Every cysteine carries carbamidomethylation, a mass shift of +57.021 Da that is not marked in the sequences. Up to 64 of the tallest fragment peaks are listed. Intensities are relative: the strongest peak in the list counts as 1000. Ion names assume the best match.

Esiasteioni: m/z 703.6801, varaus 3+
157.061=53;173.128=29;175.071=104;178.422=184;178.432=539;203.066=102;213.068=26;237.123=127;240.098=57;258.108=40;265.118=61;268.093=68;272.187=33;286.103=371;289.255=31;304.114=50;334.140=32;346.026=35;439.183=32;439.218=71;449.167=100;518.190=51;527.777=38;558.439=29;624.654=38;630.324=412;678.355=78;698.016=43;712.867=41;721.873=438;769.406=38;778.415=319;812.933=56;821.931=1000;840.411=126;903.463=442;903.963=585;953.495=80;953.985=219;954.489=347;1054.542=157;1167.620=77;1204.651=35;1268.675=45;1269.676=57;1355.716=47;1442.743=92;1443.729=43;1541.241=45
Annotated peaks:
- 439.218: y3 +YEK
- 840.411: y7
- 953.495: y8 +L
- 1054.542: y9 +T
- 527.777: y9++
- 1167.620: y10 +L
- 1268.675: y11 +T
- 1355.716: y12 +S
- 678.355: y12++
- 1442.743: y13 +S
- 721.873: y13++
- 778.415: y14++ +L
- 821.931: y15++ +S
- 903.463: y16++ +Y
- 953.985: y17++ +T
- 203.066: b2 +DS
- 304.114: b3 +T
- 712.867: y13-H2O++
- 812.933: y15-H2O++
- 286.103: b3-H2O
- 449.167: b4-H2O
- 175.071: a2
- 237.123: internal-TY-CO
- 265.118: internal-TY
- 439.183: internal-STYS
- 903.963: y16++ M+1
- 954.489: y17++ M+1
- 1269.676: y11 M+1
First choice: DSTYSLSSTLTLSKADYEK
Confidence: very strong
Elemental formula: C91H145N21O36; Calculated mass: 2108.0161 Da; Mass error: +1.1 ppm; Explained intensity: 74%; Bonds covered: 12 of 18; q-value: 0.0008; Precursor neutral mass: 2108.018 Da; Stretches of unproven order: D1-S2, S13-D16, Y17-K19

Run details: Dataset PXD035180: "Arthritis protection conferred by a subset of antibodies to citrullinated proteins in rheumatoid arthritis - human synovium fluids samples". The biological material was derived from Homo sapiens. Sample details: material: synovial fluid, immunoprecipitated; clinical group: rheumatoid arthritis. The protease here was trypsin. Instrument = Orbitrap Fusion Lumos; fragmentation = HCD.